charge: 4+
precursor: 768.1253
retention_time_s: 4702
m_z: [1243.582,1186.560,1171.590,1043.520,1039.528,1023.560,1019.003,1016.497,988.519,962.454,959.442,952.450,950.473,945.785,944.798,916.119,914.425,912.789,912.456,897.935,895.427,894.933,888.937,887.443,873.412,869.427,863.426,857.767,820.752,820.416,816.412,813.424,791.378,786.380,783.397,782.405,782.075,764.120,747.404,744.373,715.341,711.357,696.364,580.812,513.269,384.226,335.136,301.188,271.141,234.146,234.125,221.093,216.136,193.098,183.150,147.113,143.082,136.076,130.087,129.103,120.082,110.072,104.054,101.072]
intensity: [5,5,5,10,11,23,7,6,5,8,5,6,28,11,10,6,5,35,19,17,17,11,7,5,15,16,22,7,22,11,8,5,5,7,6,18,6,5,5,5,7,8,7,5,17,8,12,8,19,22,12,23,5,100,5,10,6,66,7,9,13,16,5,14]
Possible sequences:
#1 GYNFEDLTDRNIVQEDHPIMSFTISK, probability 0.99
Mods: none
Formula: C135H205N35O45S
Theoretical neutral mass: 3068.4550 Da
Cleavages seen: 12 of 25
Fragment matches: 147.113 y1, 234.146 y2, 813.424 y7, 1023.560 y9, 580.812 y10^2, 816.412 y14^2, 744.373 y19^3, 782.075 y20^3, 820.416 y21^3, 863.426 y22^3, 912.456 y23^3, 950.473 y24^3, 221.093 b2, 335.136 b3, 129.103 y1-H2O, 130.087 y1-NH3, 216.136 y2-H2O, 193.098 a2, 101.072 imm Q, 104.054 imm M, 110.072 imm H, 120.082 imm F, 136.076 imm Y, 820.752 y21^3 M+1, 912.789 y23^3 M+1

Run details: Sample from Homo sapiens. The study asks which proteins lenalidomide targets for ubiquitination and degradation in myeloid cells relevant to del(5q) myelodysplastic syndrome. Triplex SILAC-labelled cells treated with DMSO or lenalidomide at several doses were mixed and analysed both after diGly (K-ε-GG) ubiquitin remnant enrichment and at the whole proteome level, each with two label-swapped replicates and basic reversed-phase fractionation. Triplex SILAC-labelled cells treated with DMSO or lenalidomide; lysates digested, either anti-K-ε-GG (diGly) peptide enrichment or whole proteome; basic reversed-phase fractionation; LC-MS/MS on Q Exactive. Recorded for this sample: extract: whole proteome; method: triplex SILAC (light/medium/heavy), basic reversed-phase fractionation, Q Exactive; silac mix: light DMSO, medium lenalidomide 1 uM, heavy lenalidomide 10 uM; fraction: 14. Protein digestion was performed with trypsin. Peptide fragmentation: HCD.